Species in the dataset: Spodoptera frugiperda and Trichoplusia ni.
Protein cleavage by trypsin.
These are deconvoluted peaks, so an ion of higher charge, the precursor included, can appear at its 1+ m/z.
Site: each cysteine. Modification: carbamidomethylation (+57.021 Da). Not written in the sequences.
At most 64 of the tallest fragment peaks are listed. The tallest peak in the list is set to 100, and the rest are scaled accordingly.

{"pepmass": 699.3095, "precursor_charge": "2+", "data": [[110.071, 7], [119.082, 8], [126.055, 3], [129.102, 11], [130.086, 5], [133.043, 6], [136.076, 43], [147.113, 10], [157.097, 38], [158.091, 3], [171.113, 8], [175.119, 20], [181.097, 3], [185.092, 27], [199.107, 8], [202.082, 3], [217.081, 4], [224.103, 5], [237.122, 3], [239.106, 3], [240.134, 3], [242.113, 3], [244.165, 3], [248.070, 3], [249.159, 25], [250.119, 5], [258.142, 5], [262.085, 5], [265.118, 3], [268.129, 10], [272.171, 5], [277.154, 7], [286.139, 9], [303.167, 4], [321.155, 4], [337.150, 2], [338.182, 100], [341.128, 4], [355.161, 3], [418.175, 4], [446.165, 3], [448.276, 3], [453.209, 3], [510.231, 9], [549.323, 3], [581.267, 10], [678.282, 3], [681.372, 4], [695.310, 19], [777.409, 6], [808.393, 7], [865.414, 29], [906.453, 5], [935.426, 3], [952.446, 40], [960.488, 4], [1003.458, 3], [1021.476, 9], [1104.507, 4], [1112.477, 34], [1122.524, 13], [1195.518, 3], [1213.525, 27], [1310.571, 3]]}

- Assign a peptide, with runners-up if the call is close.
  SPTCSGLNAGDYR (0.99)

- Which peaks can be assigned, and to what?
  immonium C(cam) (133.04) | immonium Y (136.08) | a2 (157.10) | y1-NH3 (158.09) | int(GL) (171.11) | y1 (175.12) | int(PT-H2O) (181.10) | b2 (185.09) | int(PT) (199.11) | int(CS) (248.07) | a3 (258.14) | int(TC) (262.09) | b3-H2O (268.13) | b3 (286.14) | y2-NH3 (321.16) | y2 (338.18) | a4 (418.18) | b4 (446.17) | y3 (453.21) | y4 (510.23) | y5 (581.27) | y6-NH3 (678.28) | y6 (695.31) | y7 (808.39) | y8 (865.41) | y9-NH3 (935.43) | y9 (952.45) | y10 (1112.48) | y11-H2O (1195.52) | y11 (1213.53) | y12 (1310.57)

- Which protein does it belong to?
  SFRICE_000112 (SFRICE_000112, A0A2H1VZ07, Spodoptera frugiperda), residues 56 to 68 (shared; other genes: 2).

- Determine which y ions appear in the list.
  y1, y2, y3, y4, y5, y6, y7, y8, y9, y10, y11 and y12.

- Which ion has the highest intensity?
  At m/z 338.182 the ion is y2, which denotes the last 2 residues (YR), charge 1+.